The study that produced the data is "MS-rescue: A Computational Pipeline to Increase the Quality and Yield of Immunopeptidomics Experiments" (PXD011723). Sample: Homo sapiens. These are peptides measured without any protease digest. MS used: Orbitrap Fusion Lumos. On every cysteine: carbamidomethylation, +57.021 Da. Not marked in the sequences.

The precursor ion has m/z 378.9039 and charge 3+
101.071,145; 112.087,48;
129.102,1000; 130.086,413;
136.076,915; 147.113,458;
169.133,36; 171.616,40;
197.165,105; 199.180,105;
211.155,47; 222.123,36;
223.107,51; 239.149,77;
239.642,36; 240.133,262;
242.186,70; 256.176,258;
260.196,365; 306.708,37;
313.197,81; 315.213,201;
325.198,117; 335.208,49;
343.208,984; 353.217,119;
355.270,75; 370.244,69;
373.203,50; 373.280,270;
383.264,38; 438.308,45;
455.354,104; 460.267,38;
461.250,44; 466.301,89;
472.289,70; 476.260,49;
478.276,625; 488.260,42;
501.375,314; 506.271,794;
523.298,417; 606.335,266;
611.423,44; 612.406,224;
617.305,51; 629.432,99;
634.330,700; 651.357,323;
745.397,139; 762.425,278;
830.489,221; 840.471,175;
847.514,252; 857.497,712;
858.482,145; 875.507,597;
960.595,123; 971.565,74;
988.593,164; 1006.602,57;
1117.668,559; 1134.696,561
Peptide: RVSYQKLLK
How sure: 99%
Other candidates: nothing close
Mass error: -1.9 ppm
Bond coverage: 7 of 8
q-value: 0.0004
Protein match: Pre-mRNA-processing-splicing factor 8 (PRPF8, Q6P2Q9)
Position in protein: 444-452
Organism: Homo sapiens
Residues whose order the peaks leave open: R1-V2
Fragment matches: 101.071 is Imm-Q, 112.087 is Imm-R-NH3, 129.102 is y1-H2O, 130.086 is y1-NH3, 136.076 is Imm-Y, 147.113 is y1, 239.149 is b2-NH3, 242.186 is y2-H2O, 256.176 is b2, 260.196 is y2, 306.708 is y5-NH3++, 315.213 is a3, 325.198 is b3-H2O, 343.208 is b3, 355.270 is y3-H2O, 370.244 is internal-QKL, 373.203 is b6-NH3++, 373.280 is y3, 478.276 is a4, 488.260 is b4-H2O, 501.375 is y4, 506.271 is b4, 606.335 is a5, 612.406 is y5-NH3, 617.305 is b5-NH3, 629.432 is y5, 634.330 is b5, 745.397 is b6-NH3, 762.425 is b6, 847.514 is a7, 857.497 is b7-H2O, 858.482 is b7-NH3, 875.507 is b7, 960.595 is a8, 971.565 is b8-NH3, 988.593 is b8, 1134.696 is p